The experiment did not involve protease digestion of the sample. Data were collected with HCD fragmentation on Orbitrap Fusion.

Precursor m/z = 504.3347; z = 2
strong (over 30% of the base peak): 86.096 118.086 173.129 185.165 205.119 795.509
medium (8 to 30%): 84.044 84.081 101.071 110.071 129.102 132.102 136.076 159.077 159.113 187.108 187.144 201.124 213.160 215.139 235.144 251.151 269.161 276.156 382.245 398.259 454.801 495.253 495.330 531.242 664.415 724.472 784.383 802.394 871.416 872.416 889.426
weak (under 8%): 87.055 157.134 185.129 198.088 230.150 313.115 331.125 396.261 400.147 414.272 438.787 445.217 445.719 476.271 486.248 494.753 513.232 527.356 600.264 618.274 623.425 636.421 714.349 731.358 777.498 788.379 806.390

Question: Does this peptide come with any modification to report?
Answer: Nope.

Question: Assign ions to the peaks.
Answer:
| m/z | ion |
|---|---|
| 132.102 | y1 |
| 269.161 | y2 |
| 382.245 | y3 |
| 495.330 | y4 |
| 623.425 | y5 |
| 724.472 | y6 |
| 795.509 | y7 |
| 398.259 | y7^2+ |
| 454.801 | y8^2+ |
| 213.160 | b2 |
| 438.787 | b8^2+ |
| 251.151 | y2-18 |
| 777.498 | y7-18 |
| 185.165 | a2 |
| 414.272 | int(LATK) |
| 84.081 | imm(K-17) |
| 86.096 | imm(L/I) |
| 110.071 | imm(H) |

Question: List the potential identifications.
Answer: VLATKILHL - firm
Another precursor seems to contribute: SLSDQSLASV [z=2] - y1 118.086, b2 201.124, y2 205.119, y3 276.156, y5 476.271, b5 531.242, b6 618.274, b7 731.358, b8 802.394, y8 806.390, b9 889.426